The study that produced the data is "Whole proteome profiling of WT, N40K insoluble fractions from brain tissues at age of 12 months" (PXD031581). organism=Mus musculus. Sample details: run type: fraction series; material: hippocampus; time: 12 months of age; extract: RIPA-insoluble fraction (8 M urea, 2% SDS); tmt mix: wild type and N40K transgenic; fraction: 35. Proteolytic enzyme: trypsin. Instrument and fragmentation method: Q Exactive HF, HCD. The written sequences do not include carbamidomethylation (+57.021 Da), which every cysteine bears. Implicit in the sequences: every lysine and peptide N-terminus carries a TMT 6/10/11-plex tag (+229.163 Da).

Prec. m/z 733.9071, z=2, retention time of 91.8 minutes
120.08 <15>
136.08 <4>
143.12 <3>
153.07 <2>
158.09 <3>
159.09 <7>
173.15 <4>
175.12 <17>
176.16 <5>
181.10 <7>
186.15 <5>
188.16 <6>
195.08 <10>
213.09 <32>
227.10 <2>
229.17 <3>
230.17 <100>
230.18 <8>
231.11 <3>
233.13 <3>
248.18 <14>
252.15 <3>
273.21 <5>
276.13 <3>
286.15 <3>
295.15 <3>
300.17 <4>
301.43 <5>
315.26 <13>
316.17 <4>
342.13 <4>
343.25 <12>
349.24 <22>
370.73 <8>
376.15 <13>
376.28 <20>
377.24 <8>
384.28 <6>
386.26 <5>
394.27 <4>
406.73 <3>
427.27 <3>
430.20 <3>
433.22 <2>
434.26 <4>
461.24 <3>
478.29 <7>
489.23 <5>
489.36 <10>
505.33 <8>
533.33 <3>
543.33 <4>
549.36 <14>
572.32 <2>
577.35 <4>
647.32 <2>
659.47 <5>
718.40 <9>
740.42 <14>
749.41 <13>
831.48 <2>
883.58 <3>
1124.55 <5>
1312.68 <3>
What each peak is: 120.08 immonium F | 136.08 immonium Y | 158.09 y1-NH3 | 159.09 immonium W | 175.12 y1 | 230.17 whole tag | 286.15 y2-NH3 | 315.26 a1 | 343.25 b1 | 433.22 y3-NH3 | 718.40 b4 | 749.41 y5 | 831.48 b5 | 1124.55 y8
First choice: LPYDLWFQR
Estimated probability: 98%
Alternative assignments: none close
PTMs: only the fixed ones; Molecular formula: C69[13C]4H104N15[15N]O16; Calculated mass: 1465.7921 Da; Error: +5.2 ppm; Matched intensity: 39%; Backbone bonds with an ion: 4 of 8; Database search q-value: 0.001; From protein: TBC1 domain family member 7 (Tbc1d7, Q9D0K0); Precursor neutral mass: 1465.800 Da